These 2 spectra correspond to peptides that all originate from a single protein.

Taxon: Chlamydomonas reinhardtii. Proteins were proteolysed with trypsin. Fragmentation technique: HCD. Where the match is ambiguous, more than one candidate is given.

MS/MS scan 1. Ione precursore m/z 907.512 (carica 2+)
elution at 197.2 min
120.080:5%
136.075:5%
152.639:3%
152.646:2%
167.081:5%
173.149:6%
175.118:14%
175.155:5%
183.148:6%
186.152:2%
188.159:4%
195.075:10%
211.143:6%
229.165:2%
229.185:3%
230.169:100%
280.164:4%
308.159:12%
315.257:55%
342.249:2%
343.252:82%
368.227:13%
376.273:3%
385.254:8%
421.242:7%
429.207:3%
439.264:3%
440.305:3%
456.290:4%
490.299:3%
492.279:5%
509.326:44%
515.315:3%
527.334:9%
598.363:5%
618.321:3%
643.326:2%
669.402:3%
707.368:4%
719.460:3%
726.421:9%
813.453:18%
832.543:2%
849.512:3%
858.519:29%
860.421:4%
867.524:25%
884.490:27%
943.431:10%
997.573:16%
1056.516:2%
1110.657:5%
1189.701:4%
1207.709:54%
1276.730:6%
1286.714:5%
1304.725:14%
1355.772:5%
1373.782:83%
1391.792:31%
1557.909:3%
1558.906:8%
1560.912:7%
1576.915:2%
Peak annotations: 175.12 = y1 | 385.25 = y3 | 456.29 = y4 | 598.36 = y6 | 669.40 = y7 | 726.42 = y8 | 813.45 = y9 | 884.49 = y10 | 997.57 = y11 | 1110.66 = y12 | 1207.71 = y13 | 343.25 = b1 | 440.31 = b2 | 368.23 = y3-NH3 | 439.26 = y4-NH3 | 1276.73 = y14-H3PO4 | 1373.78 = y15-H3PO4 | 509.33 = b3-H3PO4 | 719.46 = b5-H3PO4 | 832.54 = b6-H3PO4 | 1189.70 = b11-H3PO4 | 315.26 = a1 | 858.52 = p-H3PO4 2+ | 183.15 = internal PL-CO | 211.14 = internal PL | 230.17 = cleaved tag
Best candidate: [+229.1629]-LPS[+79.9663]PLLASGAAAAPLR, probability 99%

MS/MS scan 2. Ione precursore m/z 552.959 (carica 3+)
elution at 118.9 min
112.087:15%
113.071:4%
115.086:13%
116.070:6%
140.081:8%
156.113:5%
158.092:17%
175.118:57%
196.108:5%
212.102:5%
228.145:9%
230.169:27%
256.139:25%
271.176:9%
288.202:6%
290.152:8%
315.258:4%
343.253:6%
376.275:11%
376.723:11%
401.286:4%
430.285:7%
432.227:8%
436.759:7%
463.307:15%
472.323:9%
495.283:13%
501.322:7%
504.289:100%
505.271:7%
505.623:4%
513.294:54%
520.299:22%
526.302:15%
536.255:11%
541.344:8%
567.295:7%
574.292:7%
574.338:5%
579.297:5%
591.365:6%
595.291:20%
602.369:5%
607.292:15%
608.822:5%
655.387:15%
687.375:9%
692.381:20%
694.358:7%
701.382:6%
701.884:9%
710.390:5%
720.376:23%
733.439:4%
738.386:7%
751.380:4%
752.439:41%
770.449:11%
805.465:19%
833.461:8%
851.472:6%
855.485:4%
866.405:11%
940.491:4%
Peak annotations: 175.12 = y1 | 505.27 = y5 | 343.25 = b1 | 430.29 = b2 | 501.32 = b3 | 602.37 = b4 | 436.76 = b7 2+ | 158.09 = y1-NH3 | 574.29 = y6-H3PO4 | 687.38 = y7-H3PO4 | 608.82 = y13-H3PO4 2+ | 855.49 = b7-NH3 | 315.26 = a1 | 520.30 = p-H3PO4 3+ | 112.09 = imm(R-NH3) | 230.17 = cleaved tag
Best candidate: [+229.1629]-LSATGGRLS[+79.9663]ATGTR, probability 90%; or [+229.1629]-LSATGGRLSAT[+79.9663]GTR, probability 5%
The peaks do not settle the modification site.

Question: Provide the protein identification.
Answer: 1,3-beta-glucan synthase (CHLRE_13g574900v5, A0A2K3CZX6).